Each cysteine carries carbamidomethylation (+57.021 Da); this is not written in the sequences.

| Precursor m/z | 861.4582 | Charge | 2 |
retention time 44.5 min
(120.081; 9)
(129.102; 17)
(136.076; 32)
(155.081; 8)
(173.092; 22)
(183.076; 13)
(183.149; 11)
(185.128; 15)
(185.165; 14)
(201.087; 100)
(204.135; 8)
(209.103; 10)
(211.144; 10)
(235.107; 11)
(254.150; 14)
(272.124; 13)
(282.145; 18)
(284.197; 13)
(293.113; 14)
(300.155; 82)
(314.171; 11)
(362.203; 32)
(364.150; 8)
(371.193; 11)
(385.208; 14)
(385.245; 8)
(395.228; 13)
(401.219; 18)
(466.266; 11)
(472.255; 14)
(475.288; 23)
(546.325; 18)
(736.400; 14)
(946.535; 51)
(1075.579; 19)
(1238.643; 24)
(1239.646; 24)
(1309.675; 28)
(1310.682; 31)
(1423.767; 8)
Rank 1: EAVIAYEPIW[Trp->Kynurenin]AIGTGK
Certainty: probable, 90%
Modified residues: oxidation to kynurenine on W10
Calculated mass: 1720.9036 Da
Error: -1.0 ppm
Intensity explained: 85%
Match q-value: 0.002
Protein match: Triosephosphate isomerase (tpiA, A3DBQ1)
Location: 161-176
Organism: Acetivibrio thermocellus
Observed mass: 1720.902 Da
Labelled peaks:
(120.081; 9) "?"
(129.102; 17) "y1-H2O+"
(136.076; 32) "immonium Y"
(155.081; 8) "?"
(173.092; 22) "a2+"
(183.076; 13) "b2-H2O+"
(183.149; 11) "PI-CO internal"
(185.128; 15) "IA internal"
(185.165; 14) "?"
(201.087; 100) "b2+"
(204.135; 8) "y2+"
(209.103; 10) "?"
(211.144; 10) "PI internal"
(235.107; 11) "AY internal"
(254.150; 14) "?"
(272.124; 13) "?"
(282.145; 18) "b3-H2O+"
(284.197; 13) "AVI internal"
(293.113; 14) "YE internal"
(300.155; 82) "b3+"
(314.171; 11) "?"
(362.203; 32) "y4+"
(364.150; 8) "AYE internal"
(371.193; 11) "?"
(385.208; 14) "?"
(385.245; 8) "?"
(395.228; 13) "b4-H2O+"
(401.219; 18) "PIW[Trp->Kynurenin] internal"
(466.266; 11) "b5-H2O+"
(472.255; 14) "PIW[Trp->Kynurenin]A internal"
(475.288; 23) "y5+"
(546.325; 18) "y6+"
(736.400; 14) "y7+"
(946.535; 51) "y9+"
(1075.579; 19) "y10+"
(1238.643; 24) "y11+"
(1239.646; 24) "y11+ isotope"
(1309.675; 28) "y12+"
(1310.682; 31) "y12+ isotope"
(1423.767; 8) "?"

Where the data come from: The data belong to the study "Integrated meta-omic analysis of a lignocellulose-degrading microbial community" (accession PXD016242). Recorded for this sample: organism: SEM1b microbial consortium (Ruminiclostridium thermocellum, Coprothermobacter proteolyticus, Methanothermobacter thermautotrophicus and others); material: cells from culture; medium: spruce cellulose medium; time: 13 h. Proteins were digested with trypsin. Spectra from Q Exactive, fragmentation method HCD.